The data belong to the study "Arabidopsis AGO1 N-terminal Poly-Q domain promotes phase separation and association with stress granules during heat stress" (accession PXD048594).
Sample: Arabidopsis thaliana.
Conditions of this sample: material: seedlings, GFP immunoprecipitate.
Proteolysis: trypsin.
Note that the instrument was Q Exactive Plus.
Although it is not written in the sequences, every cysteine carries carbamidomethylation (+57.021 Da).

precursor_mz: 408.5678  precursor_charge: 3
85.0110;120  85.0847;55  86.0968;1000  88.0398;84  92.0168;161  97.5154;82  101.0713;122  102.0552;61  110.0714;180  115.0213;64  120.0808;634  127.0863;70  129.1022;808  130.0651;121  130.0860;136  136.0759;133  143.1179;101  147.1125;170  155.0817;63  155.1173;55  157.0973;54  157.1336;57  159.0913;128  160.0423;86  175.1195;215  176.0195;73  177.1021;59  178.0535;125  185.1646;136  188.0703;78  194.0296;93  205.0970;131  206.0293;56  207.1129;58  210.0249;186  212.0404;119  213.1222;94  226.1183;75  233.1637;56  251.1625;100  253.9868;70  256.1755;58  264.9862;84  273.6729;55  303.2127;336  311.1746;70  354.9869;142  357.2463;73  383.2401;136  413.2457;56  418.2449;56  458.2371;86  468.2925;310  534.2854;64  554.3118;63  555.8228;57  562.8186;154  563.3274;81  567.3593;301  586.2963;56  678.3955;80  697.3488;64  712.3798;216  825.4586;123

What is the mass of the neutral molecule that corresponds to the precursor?
Multiplying (m/z − 1.00728) by 3 gives a neutral mass of 1222.682 Da.

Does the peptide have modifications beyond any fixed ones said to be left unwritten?
Modifications to report: none.

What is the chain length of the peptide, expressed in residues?
The peptide is 10 residues long.

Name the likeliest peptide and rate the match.
VGNKLFFDKR (0.99)

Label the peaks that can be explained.
86.0968 imm L/I, 88.0398 imm D, 120.0808 imm F, 129.1022 a2, 157.0973 b2, 175.1195 y1, 303.2127 y2, 418.2449 y3, 554.3118 y9-NH3++, 562.8186 y9++, 712.3798 y5, 825.4586 y6